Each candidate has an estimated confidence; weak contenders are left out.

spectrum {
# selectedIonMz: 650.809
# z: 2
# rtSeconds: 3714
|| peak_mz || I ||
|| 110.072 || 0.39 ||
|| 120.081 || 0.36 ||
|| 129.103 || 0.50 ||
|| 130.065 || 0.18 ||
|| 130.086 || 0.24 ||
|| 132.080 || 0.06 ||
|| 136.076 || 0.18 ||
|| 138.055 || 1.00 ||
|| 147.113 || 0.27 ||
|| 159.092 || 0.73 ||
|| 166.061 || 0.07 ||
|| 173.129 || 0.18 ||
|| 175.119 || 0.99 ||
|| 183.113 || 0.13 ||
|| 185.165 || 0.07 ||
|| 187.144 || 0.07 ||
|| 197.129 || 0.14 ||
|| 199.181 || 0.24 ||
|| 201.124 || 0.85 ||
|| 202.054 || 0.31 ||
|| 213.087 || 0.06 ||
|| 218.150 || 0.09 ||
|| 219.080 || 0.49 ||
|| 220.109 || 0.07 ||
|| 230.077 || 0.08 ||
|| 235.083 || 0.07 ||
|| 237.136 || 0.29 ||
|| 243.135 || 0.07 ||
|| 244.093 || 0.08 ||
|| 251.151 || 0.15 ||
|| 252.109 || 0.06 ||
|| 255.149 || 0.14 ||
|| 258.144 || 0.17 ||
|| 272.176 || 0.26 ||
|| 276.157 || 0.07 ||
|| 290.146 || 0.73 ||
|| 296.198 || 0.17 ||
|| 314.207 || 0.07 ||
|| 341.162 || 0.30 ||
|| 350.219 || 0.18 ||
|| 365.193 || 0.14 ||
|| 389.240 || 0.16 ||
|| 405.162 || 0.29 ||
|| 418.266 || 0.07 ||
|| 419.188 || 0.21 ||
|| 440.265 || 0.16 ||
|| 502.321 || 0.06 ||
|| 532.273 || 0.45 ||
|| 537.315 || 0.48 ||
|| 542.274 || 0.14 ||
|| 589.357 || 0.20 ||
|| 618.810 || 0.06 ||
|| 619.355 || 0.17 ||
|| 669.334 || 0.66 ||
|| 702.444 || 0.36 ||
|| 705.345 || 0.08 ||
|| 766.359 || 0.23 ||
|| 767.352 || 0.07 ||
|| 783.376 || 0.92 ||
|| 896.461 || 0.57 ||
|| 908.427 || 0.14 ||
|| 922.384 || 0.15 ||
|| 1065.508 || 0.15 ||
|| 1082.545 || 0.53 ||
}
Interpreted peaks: [(175.12, "y1 +R"), (290.15, "y2 +D"), (419.19, "y3 +E"), (532.27, "y4 +L"), (669.33, "y5 +H"), (783.38, "y6 +N"), (896.46, "y7 +L"), (1082.55, "y8 +W"), (219.08, "b2 +AM(ox)"), (405.16, "b3 +W"), (1065.51, "y8-NH3"), (341.16, "b3-CH4SO"), (705.35, "b6-CH4SO"), (618.81, "p-CH4SO^2"), (243.14, "int(LE)"), (251.15, "int(HL)"), (252.11, "int(NH)"), (365.19, "int(LNH)"), (110.07, "Imm-H"), (159.09, "Imm-W")]
Matches:
- AM(ox)WLNHLEDR	near certain
Mods: oxidation on M2; Calculated monoisotopic mass: 1299.6030 Da; Intensity explained: 47%; Backbone bonds with an ion: 8 of 9; Observed mass: 1299.603 Da

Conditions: Sample organism: Homo sapiens. MS2 fragmentation method: HCD.